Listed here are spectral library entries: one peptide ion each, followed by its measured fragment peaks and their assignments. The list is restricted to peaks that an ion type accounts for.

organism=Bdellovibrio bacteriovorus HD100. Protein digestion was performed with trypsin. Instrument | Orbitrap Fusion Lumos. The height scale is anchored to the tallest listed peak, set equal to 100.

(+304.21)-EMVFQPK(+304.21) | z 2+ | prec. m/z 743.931
305.21; 8% whole tag
406.26; 4% a1+
434.26; 26% b1+
451.32; 10% y1+
537.30; 4% a2+
548.37; 100% y2+
565.30; 29% b2+
636.37; 8% a3+
658.42; 7% y3-H2O+
659.40; 13% y3-NH3+
664.37; 39% b3+
676.43; 8% y3+
735.42; 4% precursor-NH3++
783.44; 6% a4+
811.43; 32% b4+
823.50; 16% y4+
911.50; 11% a5+
922.57; 5% y5+
939.49; 47% b5+
1053.61; 7% y6+
Probability correct: 99%

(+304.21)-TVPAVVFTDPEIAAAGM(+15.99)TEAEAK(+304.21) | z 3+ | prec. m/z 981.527
120.08; 8% imm(F)
227.10; 41% internal PE
340.19; 29% internal PEI
342.13; 14% internal DPE
406.26; 17% b1+
411.22; 15% internal PEIA
451.32; 47% y1+
482.26; 7% internal PEIAA
487.32; 9% b2-H2O+
505.33; 63% b2+
522.36; 59% y2+
651.40; 39% y3+
673.42; 44% b4+
722.44; 41% y4+
744.49; 7% a5+
772.49; 93% b5+
851.48; 22% y5+
871.55; 91% b6+
952.53; 25% y6+
1018.62; 28% b7+
1092.58; 33% y8-CH4SO+
1119.67; 23% b8+
1156.58; 34% y8+
1163.62; 15% y9-CH4SO+
1227.62; 17% y9+
1234.70; 100% b9+
1298.66; 12% y10+
1305.70; 12% y11-CH4SO+
1369.69; 8% y11+
Probability correct: 99%

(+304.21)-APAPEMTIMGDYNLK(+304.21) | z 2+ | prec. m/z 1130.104
227.10; 10% internal PE
305.21; 18% whole tag
348.26; 27% a1+
376.25; 100% b1+
451.32; 29% y1+
516.35; 12% a3+
544.34; 42% b3+
564.40; 12% y2+
678.45; 13% y3+
770.43; 13% b5+
841.51; 18% y4+
1002.52; 10% b7+
1013.56; 10% y6+
1144.60; 15% y7+
1145.60; 15% y7+ isotope
1257.69; 8% y8+
Probability correct: 99%